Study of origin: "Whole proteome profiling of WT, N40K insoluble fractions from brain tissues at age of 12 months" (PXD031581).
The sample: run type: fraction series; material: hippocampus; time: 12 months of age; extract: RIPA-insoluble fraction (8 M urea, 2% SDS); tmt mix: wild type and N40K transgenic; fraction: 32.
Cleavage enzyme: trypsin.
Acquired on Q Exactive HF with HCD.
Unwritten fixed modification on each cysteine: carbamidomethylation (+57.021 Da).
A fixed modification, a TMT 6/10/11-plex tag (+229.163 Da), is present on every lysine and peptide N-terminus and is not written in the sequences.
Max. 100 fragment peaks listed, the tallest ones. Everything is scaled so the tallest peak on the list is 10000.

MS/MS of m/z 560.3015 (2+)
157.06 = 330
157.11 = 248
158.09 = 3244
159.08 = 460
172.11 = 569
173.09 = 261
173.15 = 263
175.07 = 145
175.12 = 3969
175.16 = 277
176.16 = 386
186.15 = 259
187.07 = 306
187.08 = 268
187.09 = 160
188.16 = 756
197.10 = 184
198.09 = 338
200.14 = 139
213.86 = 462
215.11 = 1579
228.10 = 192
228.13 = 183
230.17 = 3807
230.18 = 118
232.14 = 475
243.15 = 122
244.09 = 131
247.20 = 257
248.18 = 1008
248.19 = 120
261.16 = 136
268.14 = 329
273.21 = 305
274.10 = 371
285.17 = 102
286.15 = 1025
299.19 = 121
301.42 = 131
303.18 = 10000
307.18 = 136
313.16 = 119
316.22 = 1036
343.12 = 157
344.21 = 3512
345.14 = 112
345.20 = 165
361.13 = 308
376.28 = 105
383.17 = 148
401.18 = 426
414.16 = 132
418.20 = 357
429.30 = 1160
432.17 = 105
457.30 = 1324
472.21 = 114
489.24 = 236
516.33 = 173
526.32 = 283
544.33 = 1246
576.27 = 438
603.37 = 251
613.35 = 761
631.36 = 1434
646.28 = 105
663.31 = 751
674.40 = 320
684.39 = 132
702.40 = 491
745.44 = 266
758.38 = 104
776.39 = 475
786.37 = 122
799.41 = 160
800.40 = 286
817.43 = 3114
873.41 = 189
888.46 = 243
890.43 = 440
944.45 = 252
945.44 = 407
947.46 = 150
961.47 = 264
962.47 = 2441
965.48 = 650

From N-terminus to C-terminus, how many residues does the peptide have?
9 residues in total.

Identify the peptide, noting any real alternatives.
NLSSADAGR
Match confidence: 0.99

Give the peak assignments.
[(157.06, "int(SS-H2O)"), (157.11, "y1-H2O"), (158.09, "y1-NH3"), (159.08, "int(SA)"), (175.07, "int(SS)"), (175.12, "y1"), (187.07, "int(AD)"), (215.11, "y2-NH3"), (230.17, "tag ion"), (232.14, "y2"), (244.09, "int(DAG)"), (274.10, "int(SAD)"), (285.17, "y3-H2O"), (286.15, "y3-NH3"), (303.18, "y3"), (316.22, "a1"), (344.21, "b1"), (345.14, "int(SADA)"), (361.13, "int(SSAD)"), (401.18, "y4-NH3"), (418.20, "y4"), (429.30, "a2"), (457.30, "b2"), (472.21, "y5-NH3"), (489.24, "y5"), (516.33, "a3"), (526.32, "b3-H2O"), (544.33, "b3"), (576.27, "y6"), (603.37, "a4"), (613.35, "b4-H2O"), (631.36, "b4"), (646.28, "y7-NH3"), (663.31, "y7"), (674.40, "a5"), (684.39, "b5-H2O"), (702.40, "b5"), (758.38, "y8-H2O"), (776.39, "y8"), (799.41, "b6-H2O"), (800.40, "b6-NH3"), (817.43, "b6"), (888.46, "b7")]